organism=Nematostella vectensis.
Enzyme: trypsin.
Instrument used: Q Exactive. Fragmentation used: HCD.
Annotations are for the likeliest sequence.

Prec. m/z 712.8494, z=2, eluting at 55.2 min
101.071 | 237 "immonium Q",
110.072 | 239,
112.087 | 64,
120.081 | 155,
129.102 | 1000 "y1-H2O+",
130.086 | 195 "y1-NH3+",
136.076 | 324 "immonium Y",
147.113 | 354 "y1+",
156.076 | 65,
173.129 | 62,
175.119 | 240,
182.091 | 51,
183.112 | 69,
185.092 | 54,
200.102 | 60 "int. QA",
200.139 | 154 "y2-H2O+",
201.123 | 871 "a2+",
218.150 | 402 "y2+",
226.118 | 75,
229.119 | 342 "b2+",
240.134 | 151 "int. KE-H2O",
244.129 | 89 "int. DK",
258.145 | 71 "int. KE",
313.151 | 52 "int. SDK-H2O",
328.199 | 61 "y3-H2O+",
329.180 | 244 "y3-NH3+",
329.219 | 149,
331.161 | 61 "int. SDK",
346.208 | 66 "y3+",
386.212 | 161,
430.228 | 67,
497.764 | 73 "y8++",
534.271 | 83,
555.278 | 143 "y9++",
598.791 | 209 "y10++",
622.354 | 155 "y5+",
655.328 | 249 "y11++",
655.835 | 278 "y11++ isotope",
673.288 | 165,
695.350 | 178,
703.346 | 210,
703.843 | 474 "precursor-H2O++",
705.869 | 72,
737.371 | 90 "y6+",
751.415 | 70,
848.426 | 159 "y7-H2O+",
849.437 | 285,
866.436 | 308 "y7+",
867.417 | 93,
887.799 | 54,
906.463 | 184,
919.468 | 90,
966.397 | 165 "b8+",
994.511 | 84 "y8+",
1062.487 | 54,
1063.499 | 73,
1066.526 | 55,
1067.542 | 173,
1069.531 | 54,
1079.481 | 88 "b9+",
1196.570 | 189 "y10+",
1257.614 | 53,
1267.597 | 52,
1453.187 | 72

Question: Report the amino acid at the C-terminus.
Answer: Lysine, symbol K.

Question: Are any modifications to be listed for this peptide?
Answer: Modifications to report: none.

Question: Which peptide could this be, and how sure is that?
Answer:
1. DLSDKEDYIQAK | 99%

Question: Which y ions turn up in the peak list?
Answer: y1, y2, y3, y5, y6, y7, y8, y9, y10 and y11.

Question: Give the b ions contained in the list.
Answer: b2, b8 and b9.